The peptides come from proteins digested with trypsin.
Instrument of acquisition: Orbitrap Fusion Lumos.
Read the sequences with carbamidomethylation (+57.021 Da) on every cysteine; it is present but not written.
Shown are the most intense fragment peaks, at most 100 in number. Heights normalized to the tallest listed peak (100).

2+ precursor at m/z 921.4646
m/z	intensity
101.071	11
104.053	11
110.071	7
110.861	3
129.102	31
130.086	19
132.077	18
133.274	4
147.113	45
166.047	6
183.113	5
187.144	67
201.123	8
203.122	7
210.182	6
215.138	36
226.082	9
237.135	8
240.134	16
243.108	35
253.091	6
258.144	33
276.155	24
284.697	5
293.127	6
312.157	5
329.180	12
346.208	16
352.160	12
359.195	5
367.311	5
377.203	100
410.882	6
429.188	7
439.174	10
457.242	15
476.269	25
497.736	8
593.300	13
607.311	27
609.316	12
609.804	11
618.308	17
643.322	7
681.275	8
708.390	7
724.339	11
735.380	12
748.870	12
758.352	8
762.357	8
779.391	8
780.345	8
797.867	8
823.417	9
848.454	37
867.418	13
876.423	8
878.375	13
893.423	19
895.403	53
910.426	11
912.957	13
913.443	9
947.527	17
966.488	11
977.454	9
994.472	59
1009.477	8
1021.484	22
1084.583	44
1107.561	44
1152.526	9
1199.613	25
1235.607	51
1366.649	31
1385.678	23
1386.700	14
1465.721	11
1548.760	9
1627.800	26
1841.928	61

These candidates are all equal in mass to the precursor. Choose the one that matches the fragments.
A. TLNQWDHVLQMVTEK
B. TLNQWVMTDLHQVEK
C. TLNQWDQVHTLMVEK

A, namely TLNQWDHVLQMVTEK. How many b and y ions does each candidate match? 25 for A, 9 for B and 11 for C.

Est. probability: 99%
Peak labels: 377.20 -> y3, 187.14 -> a2, 1841.93 -> prec, 994.47 -> b8, 895.40 -> b7, 1235.61 -> b10, 147.11 -> y1, 1107.56 -> b9, 1084.58 -> y9, 848.45 -> y7, 215.14 -> b2, 243.11 -> internal-NQ, 258.14 -> y2-H2O, 129.10 -> y1-H2O, 1366.65 -> b11, 607.31 -> y5, 1627.80 -> y13, 476.27 -> y4, 1199.61 -> y10, 276.16 -> y2, 1385.68 -> y11, 130.09 -> y1-NH3, 947.53 -> y8, 618.31 -> b10^2+, 457.24 -> b4, 878.38 -> b7-NH3, 912.96 -> prec-NH3^2+, 609.32 -> b10-H2O^2+, 748.87 -> y12-NH3^2+, 329.18 -> b3, 352.16 -> internal-DHV, 735.38 -> y6, 104.05 -> immonium M, 101.07 -> immonium Q, 609.80 -> b10-NH3^2+, 1465.72 -> b12, 439.17 -> internal-WDH, 977.45 -> b8-NH3, 1548.76 -> b13-H2O, 237.14 -> internal-HV, 497.74 -> b8^2+, 758.35 -> b6, 201.12 -> internal-VT, 643.32 -> b5, 110.07 -> immonium H, 429.19 -> internal-NQW, 253.09 -> internal-DH, 359.20 -> y3-H2O, 312.16 -> b3-NH3, 183.11 -> internal-VT-H2O